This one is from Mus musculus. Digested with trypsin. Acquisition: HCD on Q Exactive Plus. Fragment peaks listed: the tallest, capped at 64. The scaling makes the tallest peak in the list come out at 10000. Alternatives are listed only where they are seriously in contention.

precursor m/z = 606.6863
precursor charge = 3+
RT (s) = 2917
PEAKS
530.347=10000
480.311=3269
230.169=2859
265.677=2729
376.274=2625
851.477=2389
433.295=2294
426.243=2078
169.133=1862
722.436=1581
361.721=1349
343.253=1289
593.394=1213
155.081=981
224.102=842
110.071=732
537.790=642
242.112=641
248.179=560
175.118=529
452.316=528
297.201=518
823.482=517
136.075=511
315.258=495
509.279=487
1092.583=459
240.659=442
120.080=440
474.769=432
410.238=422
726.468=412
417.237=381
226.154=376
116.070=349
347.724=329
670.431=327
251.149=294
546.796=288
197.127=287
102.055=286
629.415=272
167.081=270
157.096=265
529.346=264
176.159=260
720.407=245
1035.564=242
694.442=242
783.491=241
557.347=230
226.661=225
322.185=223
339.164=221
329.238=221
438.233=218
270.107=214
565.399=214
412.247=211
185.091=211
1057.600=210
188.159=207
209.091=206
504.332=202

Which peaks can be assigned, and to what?
immonium E at 102.055; immonium H at 110.071; int. GP at 155.081; int. PS-CO at 157.096; int. PS-H2O at 167.081; int. PV-CO at 169.133; int. PS at 185.091; int. PV at 197.127; int. PSG-H2O at 224.102; cleaved tag at 230.169; b2++ at 240.659; int. PSG at 242.112; int. HL at 251.149; y3++ at 265.677; b3++ at 297.201; a1 at 315.258; int. PSGP at 339.164; b1 at 343.253; b4++ at 361.721; y1 at 376.274; b5-H2O++ at 417.237; b5++ at 426.243; y2 at 433.295; int. PSGPV at 438.233; a2 at 452.316; b6++ at 474.769; b2 at 480.311; b7-H2O++ at 509.279; y3 at 530.347; b8-H2O++ at 537.790; b8++ at 546.796; a3 at 565.399; b3 at 593.394; y4 at 629.415; a4 at 694.442; b4 at 722.436; y5 at 726.468; y6 at 783.491; a5 at 823.482; b5 at 851.477; b7 at 1035.564; b8 at 1092.583

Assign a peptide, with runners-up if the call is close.
(tmt)-LHLEEPSGPVPGK(tmt) - confident, 99%

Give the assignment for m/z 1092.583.
The annotation at m/z 1092.583 is b8, which stands for the first 8 residues (LHLEEPSG), charge 1+.

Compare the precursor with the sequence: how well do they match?
With a calculated m/z of 606.6890, the error comes to -4.5 ppm.

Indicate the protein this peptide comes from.
Receptor-interacting serine/threonine-protein kinase 3 (Ripk3, Q9QZL0), residues 347 to 359.